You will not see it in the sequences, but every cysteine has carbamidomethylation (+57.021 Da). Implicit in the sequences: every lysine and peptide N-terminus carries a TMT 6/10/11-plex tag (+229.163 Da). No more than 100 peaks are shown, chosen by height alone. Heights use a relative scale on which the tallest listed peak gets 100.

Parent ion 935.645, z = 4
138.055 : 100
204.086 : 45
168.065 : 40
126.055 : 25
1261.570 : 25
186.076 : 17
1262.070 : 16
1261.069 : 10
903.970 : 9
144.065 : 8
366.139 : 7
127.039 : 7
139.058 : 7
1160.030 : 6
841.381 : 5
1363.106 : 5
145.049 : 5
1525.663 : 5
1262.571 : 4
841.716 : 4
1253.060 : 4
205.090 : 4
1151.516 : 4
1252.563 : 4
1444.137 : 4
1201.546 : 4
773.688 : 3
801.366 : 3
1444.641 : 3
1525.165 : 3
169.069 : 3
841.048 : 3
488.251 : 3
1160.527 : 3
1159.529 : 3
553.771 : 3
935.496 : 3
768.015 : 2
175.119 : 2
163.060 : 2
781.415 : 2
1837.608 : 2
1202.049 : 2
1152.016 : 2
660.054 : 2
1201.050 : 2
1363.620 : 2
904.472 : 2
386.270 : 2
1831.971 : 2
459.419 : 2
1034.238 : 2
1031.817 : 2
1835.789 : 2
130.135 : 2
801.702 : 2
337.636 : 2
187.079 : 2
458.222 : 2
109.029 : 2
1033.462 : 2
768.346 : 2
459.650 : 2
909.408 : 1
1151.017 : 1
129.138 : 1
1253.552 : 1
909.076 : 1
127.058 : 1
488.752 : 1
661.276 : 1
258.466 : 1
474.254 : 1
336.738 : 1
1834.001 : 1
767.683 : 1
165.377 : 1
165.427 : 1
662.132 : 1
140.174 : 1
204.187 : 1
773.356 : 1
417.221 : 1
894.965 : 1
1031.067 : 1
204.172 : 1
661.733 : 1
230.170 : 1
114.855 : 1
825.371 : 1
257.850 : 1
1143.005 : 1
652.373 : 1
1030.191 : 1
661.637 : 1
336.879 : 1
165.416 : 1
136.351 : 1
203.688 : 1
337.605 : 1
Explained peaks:
129.14 reporter ion
130.14 reporter ion
138.06 HexNAc fragment
139.06 HexNAc fragment isotope
144.07 HexNAc fragment
168.07 HexNAc-2H2O
169.07 HexNAc-2H2O isotope
175.12 y1
186.08 HexNAc-H2O
187.08 HexNAc-H2O isotope
204.09 HexNAc
205.09 HexNAc isotope
230.17 intact tag
366.14 HexHexNAc
386.27 b1
417.22 y4
488.25 b6^2
488.75 b6^2 isotope
553.77 b7^2
652.37 b3
773.36 Y0^3
773.69 Y0^3 isotope
781.42 b4
825.37 y7
841.05 Y1^3
841.38 Y1^3 isotope
841.72 Y1^3 2nd isotope
1159.53 Y0^2
1160.03 Y0^2 isotope
1160.53 Y0^2 2nd isotope
1261.07 Y1^2
1261.57 Y1^2 isotope
1262.07 Y1^2 2nd isotope
1262.57 Y1^2 3rd isotope
Assignment: RHEEGHMLN[Glycan:HexNAc3Hex5]CTCFGQGR picked at isotope +2
Confidence: 90%
Mods: an N-glycan of composition HexNAc3Hex5 on N9 | Bond coverage: 8 of 16 | Species: Mus musculus | Stretches of unproven order: H2-E3, G5-H6, L8-C10, T11-F13, G14-G16

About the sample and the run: Species of origin: Mus musculus. Recorded for this sample: material: primary lung fibroblasts; tmt channels: control, hypoosmotic, hyperosmotic, low temperature, high temperature (duplicates) mixed in one run. Enzyme used for proteolysis: trypsin. MS2 spectra: HCD, acquired on Q Exactive.